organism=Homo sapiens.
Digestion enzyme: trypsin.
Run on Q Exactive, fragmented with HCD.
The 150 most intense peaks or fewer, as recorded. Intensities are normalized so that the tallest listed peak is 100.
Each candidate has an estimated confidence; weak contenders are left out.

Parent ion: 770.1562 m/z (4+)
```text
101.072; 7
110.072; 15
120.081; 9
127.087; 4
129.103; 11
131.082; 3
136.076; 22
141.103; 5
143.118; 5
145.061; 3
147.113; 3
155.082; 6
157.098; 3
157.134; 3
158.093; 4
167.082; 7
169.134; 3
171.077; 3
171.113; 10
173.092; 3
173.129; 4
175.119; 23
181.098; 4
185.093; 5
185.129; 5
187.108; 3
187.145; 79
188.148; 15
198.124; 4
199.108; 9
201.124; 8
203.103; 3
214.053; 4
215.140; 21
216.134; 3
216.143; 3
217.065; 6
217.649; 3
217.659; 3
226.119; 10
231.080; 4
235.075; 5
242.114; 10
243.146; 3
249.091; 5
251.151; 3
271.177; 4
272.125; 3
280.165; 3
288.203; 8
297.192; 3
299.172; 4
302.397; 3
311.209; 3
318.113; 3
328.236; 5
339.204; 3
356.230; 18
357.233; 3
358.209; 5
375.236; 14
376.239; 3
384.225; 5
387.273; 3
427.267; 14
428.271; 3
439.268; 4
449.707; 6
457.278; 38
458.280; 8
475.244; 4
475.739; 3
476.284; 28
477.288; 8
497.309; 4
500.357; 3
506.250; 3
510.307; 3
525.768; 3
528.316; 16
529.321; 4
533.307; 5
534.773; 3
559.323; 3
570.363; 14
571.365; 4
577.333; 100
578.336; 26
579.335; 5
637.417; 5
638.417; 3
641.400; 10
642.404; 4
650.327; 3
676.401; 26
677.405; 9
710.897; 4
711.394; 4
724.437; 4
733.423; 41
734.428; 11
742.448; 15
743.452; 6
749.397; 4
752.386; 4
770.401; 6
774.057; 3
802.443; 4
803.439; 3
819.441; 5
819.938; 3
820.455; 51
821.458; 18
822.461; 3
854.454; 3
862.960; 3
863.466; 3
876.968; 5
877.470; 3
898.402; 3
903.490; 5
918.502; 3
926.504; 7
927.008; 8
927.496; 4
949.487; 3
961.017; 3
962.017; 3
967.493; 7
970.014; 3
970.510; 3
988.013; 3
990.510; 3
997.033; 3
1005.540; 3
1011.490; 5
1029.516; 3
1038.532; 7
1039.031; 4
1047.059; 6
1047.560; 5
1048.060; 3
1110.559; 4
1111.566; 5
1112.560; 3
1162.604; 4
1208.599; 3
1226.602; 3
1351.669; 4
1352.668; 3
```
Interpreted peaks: 110.07 imm(H) | 129.10 internal GV-CO | 136.08 imm(Y) | 145.06 internal SG | 155.08 internal AT-H2O | 157.10 internal GV | 157.13 internal LA-CO | 158.09 y1-NH3 | 171.11 internal TP-CO | 173.09 internal AT | 173.13 internal VT-CO | 175.12 y1 | 181.10 internal TP-H2O | 185.09 internal TT-H2O | 185.13 internal LA | 187.11 internal VS | 187.15 a2 | 188.15 a2 13C | 199.11 internal TP | 201.12 internal VT | 203.10 internal TT | 215.14 b2 | 216.14 b2 13C | 217.07 internal M[+15.9949]S-H2O | 231.08 internal TM[+15.9949]-H2O | 235.08 internal M[+15.9949]S | 249.09 internal TM[+15.9949] | 251.15 internal HL | 271.18 y2-NH3 | 280.17 y5-H2O++ | 288.20 y2 | 328.24 internal LK[+114.0429]-CO | 356.23 internal LK[+114.0429] | 357.23 internal LK[+114.0429] 13C | 358.21 y3-NH3 | 375.24 y3 | 376.24 y3 13C | 427.27 internal K[+114.0429]LA | 428.27 internal K[+114.0429]LA 13C | 439.27 b3-H2O | 457.28 b3 | 458.28 b3 13C | 475.24 y9-H2O++ | 475.74 y9-NH3++ | 476.28 y4 | 477.29 y4 13C | 525.77 y10-H2O++ | 528.32 internal K[+114.0429]LAT | 529.32 internal K[+114.0429]LAT 13C | 534.77 y10++ | 559.32 y5-H2O | 570.36 b4 | 571.37 b4 13C | 577.33 y5 | 578.34 y5 13C | 579.34 y5 13C2 | 641.40 b5 | 642.40 b5 13C | 676.40 y6 | 677.41 y6 13C | 724.44 b6-H2O | 733.42 y7 | 734.43 y7 13C | 742.45 b6 | 743.45 b6 13C | 802.44 y8-H2O | 820.46 y8 | 821.46 y8 13C | 822.46 y8 13C2 | 876.97 b15++ | 877.47 b15++ 13C | 903.49 y9-CH4SO | 926.50 b16++ | 927.01 b16++ 13C | 949.49 y9-H2O | 961.02 b17-H2O++ | 967.49 y9 | 970.01 b17++ | 970.51 b17++ 13C | 997.03 b18-NH3++ | 1005.54 b18++ | 1047.06 b19-H2O++ | 1047.56 b19-H2O++ 13C | 1048.06 b19-H2O++ 13C2 | 1162.60 y12-CH4SO | 1208.60 y12-H2O | 1226.60 y12
Proposed peptides:
* TLK[+114.0429]LATPTYGDLNHLVSATM[+15.9949]SGVTTSLR (confidence 0.99)
Modified residues: a diglycine remnant of ubiquitin on K3 and oxidation on M20 | Chemical formula: C132H221N37O45S | Intensity explained: 78% | Cleavages seen: 18 of 27 | Organism: Homo sapiens | Measured neutral mass: 3076.596 Da | Order not shown by the fragments: T1-L2, P7-L15